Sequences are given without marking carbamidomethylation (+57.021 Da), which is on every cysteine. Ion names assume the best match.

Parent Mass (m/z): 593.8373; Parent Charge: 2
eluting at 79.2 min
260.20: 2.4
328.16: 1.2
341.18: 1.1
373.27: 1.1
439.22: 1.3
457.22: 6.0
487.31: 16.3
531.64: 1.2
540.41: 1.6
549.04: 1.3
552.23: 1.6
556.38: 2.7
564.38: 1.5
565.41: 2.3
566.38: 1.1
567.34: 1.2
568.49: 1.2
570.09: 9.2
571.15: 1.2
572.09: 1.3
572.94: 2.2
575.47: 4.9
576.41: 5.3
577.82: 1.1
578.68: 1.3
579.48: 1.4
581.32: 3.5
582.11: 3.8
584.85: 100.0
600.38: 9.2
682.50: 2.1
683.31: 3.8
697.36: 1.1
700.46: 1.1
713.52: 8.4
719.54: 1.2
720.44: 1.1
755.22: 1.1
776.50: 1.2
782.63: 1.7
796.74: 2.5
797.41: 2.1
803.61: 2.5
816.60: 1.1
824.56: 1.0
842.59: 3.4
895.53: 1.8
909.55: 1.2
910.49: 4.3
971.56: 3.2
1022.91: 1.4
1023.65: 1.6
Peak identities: y2 = 260.20 | b4-NH3 = 457.22 | y4 = 487.31 | b5-NH3 = 570.09 | b5-NH3 isotope = 571.15 | p-H2O++ = 584.85 | y5 = 600.38 | b6-NH3 = 683.31 | y6 = 713.52 | b7-NH3 = 797.41 | y7 = 842.59 | b8-NH3 = 910.49 | y8 = 971.56
Call: QSEELINIIK
Match confidence: 99%
PTMs: none
Elemental formula: C52H91N13O18
Calculated mass: 1185.6605 Da
Mass error: -0.4 ppm
Matched intensity: 71%
Backbone bonds with an ion: 6 of 9
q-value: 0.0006
Protein: Pyridine nucleotide-disulfide oxidoreductase (NWMN_0557, A0A0H3KB76)
Position in protein: 399-408
Residues whose order the peaks leave open: Q1-S2, N7-I8, I9-K10

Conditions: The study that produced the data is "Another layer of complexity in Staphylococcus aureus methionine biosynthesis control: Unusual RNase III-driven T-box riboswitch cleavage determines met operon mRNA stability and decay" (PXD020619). organism=Staphylococcus aureus subsp. aureus str. Newman. Sample details: strain: Newman; material: cells; medium: chemically defined medium without methionine; treatment: methionine addition after methionine deprivation; dose: 10 mM methionine; time: 240 min after methionine addition; method: Orbitrap Elite, label-free. Enzyme used for proteolysis: trypsin. Fragmentation mode: CID. Fragment masses are of low resolution, good to about 0.5 m/z.